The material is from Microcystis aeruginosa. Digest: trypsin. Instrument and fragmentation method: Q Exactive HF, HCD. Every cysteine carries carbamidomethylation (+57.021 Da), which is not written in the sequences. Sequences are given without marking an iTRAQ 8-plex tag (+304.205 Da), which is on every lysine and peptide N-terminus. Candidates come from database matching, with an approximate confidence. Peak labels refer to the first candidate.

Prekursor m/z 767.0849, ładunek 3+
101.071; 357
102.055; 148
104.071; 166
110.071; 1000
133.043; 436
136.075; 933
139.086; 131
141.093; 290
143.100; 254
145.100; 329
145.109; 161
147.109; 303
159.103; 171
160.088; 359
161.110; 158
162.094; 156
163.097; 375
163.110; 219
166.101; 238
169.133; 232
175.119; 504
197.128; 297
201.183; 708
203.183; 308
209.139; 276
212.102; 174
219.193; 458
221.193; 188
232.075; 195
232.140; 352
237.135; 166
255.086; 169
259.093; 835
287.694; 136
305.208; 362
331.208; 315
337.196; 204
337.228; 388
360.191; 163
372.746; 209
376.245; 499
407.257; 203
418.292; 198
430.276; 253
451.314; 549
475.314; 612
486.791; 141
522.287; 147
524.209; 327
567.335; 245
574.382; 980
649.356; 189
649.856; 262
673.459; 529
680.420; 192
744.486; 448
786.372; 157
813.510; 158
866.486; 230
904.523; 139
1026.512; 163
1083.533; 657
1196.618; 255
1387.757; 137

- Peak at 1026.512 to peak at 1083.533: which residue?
  The residue matching the gap of 57.021 is glycine (G), residue mass 57.021.

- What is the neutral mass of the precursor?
  The expression (m/z − 1.00728) × 3 evaluates to 2298.233 Da.

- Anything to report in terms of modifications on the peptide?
  No, none.

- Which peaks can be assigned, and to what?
  175.12 is y1+ +R | 232.14 is y2+ +G | 331.21 is y3+ +V | 430.28 is y4+ +V | 567.34 is y5+ +H | 680.42 is y6+ +I | 866.49 is y8+ +GE | 1026.51 is y9+ +C | 1083.53 is y10+ +G | 1196.62 is y11+ +L | 376.25 is b1+ +A | 475.31 is b2+ +V | 574.38 is b3+ +V | 673.46 is b4+ +V | 744.49 is b5+ +A | 904.52 is b6+ +C | 101.07 is imm(Q) | 102.06 is imm(E) | 110.07 is imm(H) | 133.04 is imm(C(cam))

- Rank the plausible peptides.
  AVVVACAQLGCGEIHVVGR [very strong]

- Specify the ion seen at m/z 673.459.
  The ion b4+ gives the peak at m/z 673.459; it corresponds to the first 4 residues (AVVV), charge 1+.